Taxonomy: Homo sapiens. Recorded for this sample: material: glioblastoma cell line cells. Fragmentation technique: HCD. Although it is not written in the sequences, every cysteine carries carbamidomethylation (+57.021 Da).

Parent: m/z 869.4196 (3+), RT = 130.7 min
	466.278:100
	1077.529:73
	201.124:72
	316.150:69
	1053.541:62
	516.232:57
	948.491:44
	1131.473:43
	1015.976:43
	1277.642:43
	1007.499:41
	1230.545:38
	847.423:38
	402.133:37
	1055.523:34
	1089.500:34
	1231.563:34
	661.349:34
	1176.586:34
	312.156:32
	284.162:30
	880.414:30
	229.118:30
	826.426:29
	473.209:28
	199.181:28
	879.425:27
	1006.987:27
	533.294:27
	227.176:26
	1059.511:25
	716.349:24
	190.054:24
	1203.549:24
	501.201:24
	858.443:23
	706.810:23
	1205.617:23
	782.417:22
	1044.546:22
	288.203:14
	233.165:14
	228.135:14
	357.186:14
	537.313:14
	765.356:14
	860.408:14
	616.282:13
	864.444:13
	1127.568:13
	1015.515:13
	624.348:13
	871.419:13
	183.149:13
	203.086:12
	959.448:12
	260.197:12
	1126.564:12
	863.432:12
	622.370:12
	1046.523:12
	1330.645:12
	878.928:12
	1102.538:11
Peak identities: 260.20 (y2), 533.29 (y5), 661.35 (y6), 765.36 (b13++), 847.42 (y7), 858.44 (y15-H2O++), 871.42 (b15-H2O++), 880.41 (b15++), 948.49 (y8), 1015.52 (y17-H2O++), 1059.51 (y9-H2O), 1077.53 (y9), 1131.47 (b9), 1176.59 (y10), 1230.55 (b10), 1277.64 (y11)
Match: (carb)-DQGQSWKEEVVTVETWQEGSLK [90%]
PTMs: carbamylation on the N-terminus; Molecular formula: C113H172N30O41; Calculated mass: 2605.2296 Da; Mass error: +2.8 ppm; Cleavages seen: 10 of 21; Organism: Homo sapiens; Measured neutral mass: 2605.237 Da; Stretches of unproven order: D1-E9, E18-S20, L21-K22